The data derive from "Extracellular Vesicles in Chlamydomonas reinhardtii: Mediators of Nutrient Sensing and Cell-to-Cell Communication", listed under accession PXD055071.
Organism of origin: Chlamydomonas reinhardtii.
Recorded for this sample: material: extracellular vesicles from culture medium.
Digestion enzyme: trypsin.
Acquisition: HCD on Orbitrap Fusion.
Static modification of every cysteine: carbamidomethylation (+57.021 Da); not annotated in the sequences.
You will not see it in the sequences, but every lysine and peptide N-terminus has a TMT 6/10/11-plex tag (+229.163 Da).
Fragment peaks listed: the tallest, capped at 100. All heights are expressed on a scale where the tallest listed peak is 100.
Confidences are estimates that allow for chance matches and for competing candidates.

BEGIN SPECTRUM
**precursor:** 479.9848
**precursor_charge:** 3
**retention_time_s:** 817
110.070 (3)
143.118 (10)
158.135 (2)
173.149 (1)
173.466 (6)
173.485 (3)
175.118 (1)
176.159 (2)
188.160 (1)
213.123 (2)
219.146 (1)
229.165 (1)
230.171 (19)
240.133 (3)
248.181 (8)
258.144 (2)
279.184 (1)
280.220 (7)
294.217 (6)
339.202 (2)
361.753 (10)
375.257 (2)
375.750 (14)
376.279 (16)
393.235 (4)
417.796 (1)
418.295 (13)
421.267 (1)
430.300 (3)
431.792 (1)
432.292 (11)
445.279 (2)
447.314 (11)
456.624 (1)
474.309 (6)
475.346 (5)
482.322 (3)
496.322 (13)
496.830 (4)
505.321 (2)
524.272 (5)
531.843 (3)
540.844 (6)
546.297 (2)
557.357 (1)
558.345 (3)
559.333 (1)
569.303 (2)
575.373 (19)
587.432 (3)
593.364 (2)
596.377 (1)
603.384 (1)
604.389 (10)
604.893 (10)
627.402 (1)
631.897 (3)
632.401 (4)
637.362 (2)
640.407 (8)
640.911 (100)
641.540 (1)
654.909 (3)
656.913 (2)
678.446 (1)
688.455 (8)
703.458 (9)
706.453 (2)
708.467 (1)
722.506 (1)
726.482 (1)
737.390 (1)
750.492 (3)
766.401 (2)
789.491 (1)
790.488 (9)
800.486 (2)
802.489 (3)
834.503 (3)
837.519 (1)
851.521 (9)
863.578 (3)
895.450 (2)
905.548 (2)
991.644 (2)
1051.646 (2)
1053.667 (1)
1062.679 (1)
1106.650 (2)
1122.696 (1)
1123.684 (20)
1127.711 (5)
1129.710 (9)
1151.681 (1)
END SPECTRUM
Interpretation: KYLAGAK (0.90)
Molecular formula: C59[13C]12H119N12[15N]3O15 | Calculated monoisotopic mass: 1436.9324 Da | Mass error: +0.1 ppm | Intensity explained: 30% | Cleavages seen: 5 of 6 | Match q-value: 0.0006 | Protein match: Uncharacterized protein (CHLRE_16g670973v5, A8JBE2) | Protein positions: 142-148 | Protein's organism: Chlamydomonas reinhardtii | Neutral mass: 1436.933 Da
Ions assigned: intact tag 230.171; b1^2+ 294.217; b2^2+ 375.750; y1 376.279; b3^2+ 432.292; y2 447.314; p-NH3^3+ 474.309; b5^2+ 496.322; b6^2+ 531.843; y4-NH3 558.345; y4 575.373; b1 587.432; y5 688.455; a2 722.506; b2 750.492; y6-NH3 834.503; y6 851.521; b3 863.578; b5 991.644; b6 1062.679